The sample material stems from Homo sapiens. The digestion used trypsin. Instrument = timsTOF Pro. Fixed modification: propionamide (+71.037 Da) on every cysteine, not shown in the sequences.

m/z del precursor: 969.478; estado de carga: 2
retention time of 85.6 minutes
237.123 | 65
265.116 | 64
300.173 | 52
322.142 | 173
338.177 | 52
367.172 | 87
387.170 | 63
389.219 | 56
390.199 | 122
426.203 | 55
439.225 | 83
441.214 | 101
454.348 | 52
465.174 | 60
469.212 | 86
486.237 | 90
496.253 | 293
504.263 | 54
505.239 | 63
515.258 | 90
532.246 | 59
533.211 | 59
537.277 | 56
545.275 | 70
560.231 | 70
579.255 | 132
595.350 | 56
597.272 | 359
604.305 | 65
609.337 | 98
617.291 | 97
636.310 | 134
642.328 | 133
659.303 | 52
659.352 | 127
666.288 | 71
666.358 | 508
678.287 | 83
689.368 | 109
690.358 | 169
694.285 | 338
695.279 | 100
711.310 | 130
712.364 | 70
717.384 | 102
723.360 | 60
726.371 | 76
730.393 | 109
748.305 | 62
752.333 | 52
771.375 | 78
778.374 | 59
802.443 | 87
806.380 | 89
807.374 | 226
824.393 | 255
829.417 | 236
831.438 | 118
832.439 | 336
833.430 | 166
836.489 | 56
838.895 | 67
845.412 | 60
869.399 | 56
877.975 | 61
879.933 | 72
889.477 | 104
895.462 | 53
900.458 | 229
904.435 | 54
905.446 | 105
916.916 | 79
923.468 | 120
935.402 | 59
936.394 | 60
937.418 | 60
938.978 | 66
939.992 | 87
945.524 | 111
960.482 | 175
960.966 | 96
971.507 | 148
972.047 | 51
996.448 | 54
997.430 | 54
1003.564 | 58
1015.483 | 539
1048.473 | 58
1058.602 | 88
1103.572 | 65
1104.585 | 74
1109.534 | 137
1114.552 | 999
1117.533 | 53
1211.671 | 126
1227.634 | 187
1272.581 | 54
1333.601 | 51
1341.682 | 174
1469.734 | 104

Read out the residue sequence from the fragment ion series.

A neutral mass of 1936.941 Da follows from the precursor at m/z 969.478 with charge 2+.

Starting from water plus a proton (19.018), the y series reads from the C-terminus:
y2 338.177: +319.159 = maybe R + Y; order not shown
y3 439.225: +101.048 = T
y4 496.253: +57.028 = G
y5 609.337: +113.084 = L/I
y6 666.358: +57.021 = G
y7 829.417: +163.059 = Y
y8 900.458: +71.041 = A
y9 1015.483: +115.025 = D
y10 1114.552: +99.069 = V
y11 1227.634: +113.082 = L/I
y12 1341.682: +114.048 = N
y13 1469.734: +128.052 = Q
MH+ exceeds the last y ion by 468.21, corresponding to a gap, not read here

b series read N-terminus first; origin at a proton (1.007):
b2 265.116: +264.109 = maybe T + Y; order not shown
b3 322.142: +57.026 = G
b4 469.212: +147.070 = F
b5 597.272: +128.060 = Q
b6 711.310: +114.038 = N
b7 824.393: +113.083 = L/I
b8 923.468: +99.075 = V
b ion 1109.534: +186.066 = maybe W, or A + D, or E + G; order not shown
b ion 1272.581: +163.047 = Y

Result: [gap 264.109]GFQNLVDAYGLGT[gap 319.159], incomplete where a mass is shown. Mass does not tell L from I, so L stands for either.

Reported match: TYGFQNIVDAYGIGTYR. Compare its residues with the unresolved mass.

The gap of 264.109 is TY, calculated 264.111.
The gap of 319.159 is YR, calculated 319.164.
Calculated mass 1936.932 Da; observed 1936.941 Da.

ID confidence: 0.99
Peak assignments:
* 237.123 = a2
* 265.116 = b2
* 322.142 = b3
* 338.177 = y2
* 439.225 = y3
* 441.214 = a4
* 469.212 = b4
* 496.253 = y4
* 579.255 = b5-H2O
* 597.272 = b5
* 609.337 = y5
* 666.358 = y6
* 694.285 = b6-NH3
* 711.310 = b6
* 726.371 = y13-H2O++
* 806.380 = b7-H2O
* 807.374 = b7-NH3
* 824.393 = b7
* 829.417 = y7
* 895.462 = a8
* 900.458 = y8
* 905.446 = b8-H2O
* 923.468 = b8
* 960.482 = precursor-H2O++
* 960.966 = precursor-NH3++
* 1015.483 = y9
* 1109.534 = b10
* 1114.552 = y10
* 1227.634 = y11
* 1272.581 = b11
* 1341.682 = y12
* 1469.734 = y13